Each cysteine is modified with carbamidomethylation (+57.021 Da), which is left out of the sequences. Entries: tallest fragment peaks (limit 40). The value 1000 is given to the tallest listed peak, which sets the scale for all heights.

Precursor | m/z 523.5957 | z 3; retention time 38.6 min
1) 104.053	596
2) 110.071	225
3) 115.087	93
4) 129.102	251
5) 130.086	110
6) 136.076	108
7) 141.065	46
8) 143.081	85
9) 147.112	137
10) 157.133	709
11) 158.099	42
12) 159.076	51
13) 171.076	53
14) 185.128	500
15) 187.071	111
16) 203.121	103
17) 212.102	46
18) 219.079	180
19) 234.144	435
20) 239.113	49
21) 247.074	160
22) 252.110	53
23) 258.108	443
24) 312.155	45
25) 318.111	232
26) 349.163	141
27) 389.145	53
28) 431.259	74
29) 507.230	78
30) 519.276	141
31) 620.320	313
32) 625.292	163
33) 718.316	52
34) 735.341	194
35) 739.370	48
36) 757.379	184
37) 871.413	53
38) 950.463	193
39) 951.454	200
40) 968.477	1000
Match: LAADMVPNHTGIDSK
Est. probability: 0.65
Could also be: LAADMVPNHTGLDSK, probability 0.30
Leucine and isoleucine cannot be told apart here.
Precursor neutral mass: 1567.765 Da
Peak assignments (first sequence): 147.112 y1, 234.144 y2, 519.276 y5, 620.320 y6, 757.379 y7, 968.477 y9, 185.128 b2, 129.102 y1-H2O, 130.086 y1-NH3, 739.370 y7-H2O, 950.463 y9-H2O, 951.454 y9-NH3, 157.133 a2, 115.087 int AA-CO, 141.065 int TG-H2O, 143.081 int AA, 159.076 int TG, 187.071 int AD, 212.102 int PN, 219.079 int DM-CO, 239.113 int HT, 247.074 int DM, 252.110 int NH, 258.108 int AAD, 318.111 int ADM, 349.163 int PNH, 389.145 int AADM, 507.230 int PNHTG, 104.053 M immonium, 110.071 H immonium

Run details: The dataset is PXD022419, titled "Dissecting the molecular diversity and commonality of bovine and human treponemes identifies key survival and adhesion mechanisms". Sample conditions: material: cell pellet. Digestion: trypsin. Data were collected on Q Exactive.